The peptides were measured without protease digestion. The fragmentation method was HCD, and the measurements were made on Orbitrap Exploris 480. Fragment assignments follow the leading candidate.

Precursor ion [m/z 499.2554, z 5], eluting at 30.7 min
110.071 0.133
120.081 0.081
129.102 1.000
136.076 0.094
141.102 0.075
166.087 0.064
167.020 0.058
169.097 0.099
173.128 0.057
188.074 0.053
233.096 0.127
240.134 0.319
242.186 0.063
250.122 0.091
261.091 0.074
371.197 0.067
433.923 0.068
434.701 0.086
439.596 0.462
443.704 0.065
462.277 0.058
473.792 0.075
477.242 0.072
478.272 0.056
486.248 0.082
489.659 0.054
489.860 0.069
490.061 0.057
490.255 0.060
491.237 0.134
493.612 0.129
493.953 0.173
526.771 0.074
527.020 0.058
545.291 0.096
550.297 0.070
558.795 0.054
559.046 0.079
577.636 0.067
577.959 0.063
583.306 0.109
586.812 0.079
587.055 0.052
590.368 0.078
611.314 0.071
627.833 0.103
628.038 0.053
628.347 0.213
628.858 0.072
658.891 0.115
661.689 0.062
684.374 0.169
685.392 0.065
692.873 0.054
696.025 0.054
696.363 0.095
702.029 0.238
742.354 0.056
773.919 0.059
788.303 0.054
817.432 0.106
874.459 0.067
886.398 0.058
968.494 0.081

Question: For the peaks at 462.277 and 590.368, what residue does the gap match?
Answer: With a residue mass of 128.095, lysine (K) matches the gap of 128.091.

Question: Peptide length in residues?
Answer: Peptide length = 22 residues.

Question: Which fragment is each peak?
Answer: 439.596 is y11 3+; 702.029 is y19 3+; 233.096 is a2; 658.891 is y11 2+; 583.306 is y15 3+; 817.432 is y14 2+; 545.291 is y14 3+; 250.122 is y2; 968.494 is y17 2+; 590.368 is y5; 473.792 is y8 2+; 261.091 is b2; 874.459 is y15 2+; 773.919 is y13 2+; 462.277 is y4

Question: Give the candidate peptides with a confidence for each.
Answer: MEKPASTNSDDVRDEKVKVLKC
Confidence: confident

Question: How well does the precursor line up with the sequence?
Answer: m/z calculated: 499.2555. Resulting error: -0.2 ppm.

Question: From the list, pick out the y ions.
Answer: y2, y4, y5, y8, y11, y13, y14, y15, y17 and y19.

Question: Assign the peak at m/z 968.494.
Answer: m/z 968.494 is labelled y17 2+, which refers to the last 17 residues (STNSDDVRDEKVKVLKC), charge 2+.

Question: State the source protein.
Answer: Glucose-6-phosphate 1-dehydrogenase (G6PD, P11413, Homo sapiens), residues 273 to 294.